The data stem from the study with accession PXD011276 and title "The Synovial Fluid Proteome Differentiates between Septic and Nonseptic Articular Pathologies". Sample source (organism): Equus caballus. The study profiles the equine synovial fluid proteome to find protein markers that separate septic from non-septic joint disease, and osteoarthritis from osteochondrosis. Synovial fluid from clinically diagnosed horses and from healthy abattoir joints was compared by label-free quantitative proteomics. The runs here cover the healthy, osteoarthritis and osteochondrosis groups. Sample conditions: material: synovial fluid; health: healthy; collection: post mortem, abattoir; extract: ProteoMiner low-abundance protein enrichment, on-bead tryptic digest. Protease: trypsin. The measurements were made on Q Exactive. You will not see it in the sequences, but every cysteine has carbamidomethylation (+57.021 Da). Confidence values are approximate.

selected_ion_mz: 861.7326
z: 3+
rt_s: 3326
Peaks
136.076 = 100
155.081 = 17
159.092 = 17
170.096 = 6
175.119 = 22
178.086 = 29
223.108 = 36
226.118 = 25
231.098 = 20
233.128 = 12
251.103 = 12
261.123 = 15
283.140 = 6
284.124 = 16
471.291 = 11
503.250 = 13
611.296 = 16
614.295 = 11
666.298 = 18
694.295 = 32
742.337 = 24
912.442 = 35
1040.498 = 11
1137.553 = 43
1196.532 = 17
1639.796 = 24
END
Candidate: YSPGESWHPYLEPQGLMYCLR
Confidence in the match: 90%
Mods: only the fixed ones; Elemental formula: C118H167N29O33S2; Mass error: +1.4 ppm; Share of listed intensity explained: 84%; Backbone bonds with an ion: 8 of 20; Protein: Chordin like 2 (CHRDL2, A0A3Q2I865); Species: Equus caballus; Residues the ladder does not order: Y1-S2, P3-H8, P9-E12, G15-L16, Y18-L20
Peak labels: 136.08 = imm. Y; 155.08 = PG internal; 159.09 = imm. W; 175.12 = y1; 223.11 = a2; 226.12 = PQ internal; 233.13 = PY-CO internal; 251.10 = b2; 261.12 = PY internal; 283.14 = PQG internal; 284.12 = PGE internal; 503.25 = PYLE internal; 611.30 = y4; 694.30 = PGESWH internal; 742.34 = y5; 912.44 = y7; 1040.50 = y8; 1137.55 = y9; 1196.53 = b20-NH3^2; 1639.80 = y13